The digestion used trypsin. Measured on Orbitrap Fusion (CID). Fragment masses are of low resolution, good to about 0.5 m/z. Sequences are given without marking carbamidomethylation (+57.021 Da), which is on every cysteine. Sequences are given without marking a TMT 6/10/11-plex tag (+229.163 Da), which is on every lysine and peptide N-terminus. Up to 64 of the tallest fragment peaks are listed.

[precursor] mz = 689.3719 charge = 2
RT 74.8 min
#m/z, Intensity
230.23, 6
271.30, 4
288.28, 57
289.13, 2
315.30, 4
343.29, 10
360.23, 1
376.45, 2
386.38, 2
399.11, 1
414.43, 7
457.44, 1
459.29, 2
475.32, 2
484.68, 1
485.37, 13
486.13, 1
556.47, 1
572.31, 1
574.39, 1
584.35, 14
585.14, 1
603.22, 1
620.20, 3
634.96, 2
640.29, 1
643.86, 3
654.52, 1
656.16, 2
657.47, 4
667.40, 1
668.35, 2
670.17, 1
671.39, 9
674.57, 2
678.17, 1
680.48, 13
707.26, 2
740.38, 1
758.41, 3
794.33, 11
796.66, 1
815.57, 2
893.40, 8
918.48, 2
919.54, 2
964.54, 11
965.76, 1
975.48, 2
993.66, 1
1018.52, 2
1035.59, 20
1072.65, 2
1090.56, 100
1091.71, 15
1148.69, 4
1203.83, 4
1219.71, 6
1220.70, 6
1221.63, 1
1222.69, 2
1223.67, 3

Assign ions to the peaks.
y2-NH3 (271.30); y2 (288.28); a1 (315.30); b1 (343.29); b2 (414.43); b3 (485.37); b4 (584.35); y5 (620.20); b5 (671.39); precursor-H2O^2 (680.48); y6 (707.26); b6 (758.41); y7 (794.33); y8 (893.40); y9 (964.54); y10 (1035.59); b9 (1090.56); b9 iso1 (1091.71); b10 (1203.83)

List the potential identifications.
LAAVSSGCDIR (99%)

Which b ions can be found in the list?
b1, b2, b3, b4, b5, b6, b9 and b10.